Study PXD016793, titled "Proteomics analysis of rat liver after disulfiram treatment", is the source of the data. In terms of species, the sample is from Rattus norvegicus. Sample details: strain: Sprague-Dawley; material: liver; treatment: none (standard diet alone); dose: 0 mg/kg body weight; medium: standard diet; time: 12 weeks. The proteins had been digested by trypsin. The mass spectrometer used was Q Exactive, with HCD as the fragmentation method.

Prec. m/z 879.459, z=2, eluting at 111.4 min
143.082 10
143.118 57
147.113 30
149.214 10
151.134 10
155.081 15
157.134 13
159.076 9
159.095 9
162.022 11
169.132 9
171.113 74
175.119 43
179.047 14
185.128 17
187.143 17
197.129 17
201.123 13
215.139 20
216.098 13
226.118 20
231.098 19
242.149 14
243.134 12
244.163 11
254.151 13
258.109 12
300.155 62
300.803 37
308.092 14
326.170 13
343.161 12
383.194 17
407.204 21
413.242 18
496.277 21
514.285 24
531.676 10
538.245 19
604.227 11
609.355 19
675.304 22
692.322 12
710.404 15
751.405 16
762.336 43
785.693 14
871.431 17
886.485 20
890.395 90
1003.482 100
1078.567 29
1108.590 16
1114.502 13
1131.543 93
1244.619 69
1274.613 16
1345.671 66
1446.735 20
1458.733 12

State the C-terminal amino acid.
Arginine, symbol R.

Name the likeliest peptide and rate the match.
GIELTLQIQSHMTMR (confidence 99%)

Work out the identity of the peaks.
a2: 143.12
b2: 171.11
y1: 175.12
internal-LT-CO: 187.14
internal-LT-H2O: 197.13
internal-LT: 215.14
internal-QS: 216.10
internal-LQ: 242.15
internal-IE: 243.13
b3: 300.16
y3: 407.20
b4: 413.24
b5-H2O: 496.28
b5: 514.29
y4: 538.25
b6-H2O: 609.36
y5: 675.30
y6: 762.34
y7: 890.40
y8: 1003.48
y9-NH3: 1114.50
y9: 1131.54
y10: 1244.62
y11: 1345.67
y12: 1458.73

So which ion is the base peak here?
The ion at m/z 1003.482 is y8, corresponding to the last 8 residues (IQSHMTMR), charge 1+.

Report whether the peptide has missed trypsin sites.
No missed sites.

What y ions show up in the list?
y1, y3, y4, y5, y6, y7, y8, y9, y10, y11 and y12.

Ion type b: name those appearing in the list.
b2, b3, b4 and b5.